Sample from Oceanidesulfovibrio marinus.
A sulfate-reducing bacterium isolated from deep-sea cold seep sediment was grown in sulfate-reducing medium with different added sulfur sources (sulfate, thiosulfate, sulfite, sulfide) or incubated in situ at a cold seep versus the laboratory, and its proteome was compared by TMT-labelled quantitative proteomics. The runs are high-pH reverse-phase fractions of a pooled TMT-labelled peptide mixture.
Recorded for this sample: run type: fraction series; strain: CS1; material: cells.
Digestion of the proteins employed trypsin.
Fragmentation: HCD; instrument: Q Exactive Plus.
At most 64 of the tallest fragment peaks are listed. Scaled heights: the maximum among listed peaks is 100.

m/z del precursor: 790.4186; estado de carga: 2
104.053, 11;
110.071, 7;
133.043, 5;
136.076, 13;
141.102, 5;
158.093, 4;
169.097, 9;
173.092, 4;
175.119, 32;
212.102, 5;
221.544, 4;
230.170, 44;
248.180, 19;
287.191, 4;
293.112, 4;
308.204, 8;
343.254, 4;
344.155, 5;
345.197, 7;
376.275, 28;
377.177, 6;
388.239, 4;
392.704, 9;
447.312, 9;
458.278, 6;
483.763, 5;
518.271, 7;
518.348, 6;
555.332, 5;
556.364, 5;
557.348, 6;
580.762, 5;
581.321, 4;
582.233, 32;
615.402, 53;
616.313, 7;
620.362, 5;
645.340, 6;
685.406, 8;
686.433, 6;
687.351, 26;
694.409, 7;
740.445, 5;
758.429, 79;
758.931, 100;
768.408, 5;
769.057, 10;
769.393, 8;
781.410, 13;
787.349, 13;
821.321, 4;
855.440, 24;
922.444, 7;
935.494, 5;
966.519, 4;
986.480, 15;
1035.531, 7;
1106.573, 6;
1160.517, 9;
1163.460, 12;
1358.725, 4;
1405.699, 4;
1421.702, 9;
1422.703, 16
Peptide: (tmt)-GTQEYNLALGER
Match confidence: 90%
Modifications: a TMT 6/10/11-plex tag on the N-terminus
Molecular formula: C65[13C]4H111N18[15N]O23
Precursor mass error: +1.4 ppm
Intensity explained: 19%
Bond coverage: 7 of 11
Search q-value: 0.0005
From protein: Peptidoglycan-associated lipoprotein (pal, A0A6P1ZKM3)
Position in protein: 104-115
Neutral mass: 1578.823 Da
Order not fixed by the main ion series: Q3-E4, Y5-N6, L9-E11
Ion assignments: y1 at 175.119, y8 at 935.494, b1 at 287.191, b2 at 388.239, b4 at 645.340, b6 at 922.444, b7 at 1035.531, b8 at 1106.573, b11 at 1405.699, y1-NH3 at 158.093, y3-NH3 at 344.155, precursor-H2O^2 at 781.410, imm(Y) at 136.076, tag ion at 230.170